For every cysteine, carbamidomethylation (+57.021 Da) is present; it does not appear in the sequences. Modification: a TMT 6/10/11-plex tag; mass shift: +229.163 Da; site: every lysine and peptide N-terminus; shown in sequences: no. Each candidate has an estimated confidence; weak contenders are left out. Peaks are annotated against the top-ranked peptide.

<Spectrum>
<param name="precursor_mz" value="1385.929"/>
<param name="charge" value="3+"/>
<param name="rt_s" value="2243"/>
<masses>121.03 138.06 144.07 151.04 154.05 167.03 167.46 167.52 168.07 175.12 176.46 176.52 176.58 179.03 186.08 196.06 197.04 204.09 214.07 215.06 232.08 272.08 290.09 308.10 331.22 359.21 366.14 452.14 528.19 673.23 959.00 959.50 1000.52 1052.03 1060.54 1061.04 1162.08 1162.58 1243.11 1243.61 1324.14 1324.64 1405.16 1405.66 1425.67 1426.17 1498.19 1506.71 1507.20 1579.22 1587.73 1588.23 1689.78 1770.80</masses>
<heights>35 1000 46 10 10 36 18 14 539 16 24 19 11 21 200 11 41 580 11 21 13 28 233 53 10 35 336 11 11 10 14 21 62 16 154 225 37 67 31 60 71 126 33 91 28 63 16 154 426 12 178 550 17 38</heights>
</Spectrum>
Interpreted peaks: no assignments
Candidates: no confident match
Observed mass: 4154.765 Da

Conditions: The sample analysed here came from Mus musculus. Recorded for this sample: strain: NOD; fraction: HiRIEF fraction 02. The protein sample was treated with trypsin for digestion. These are HCD spectra acquired on Q Exactive HF.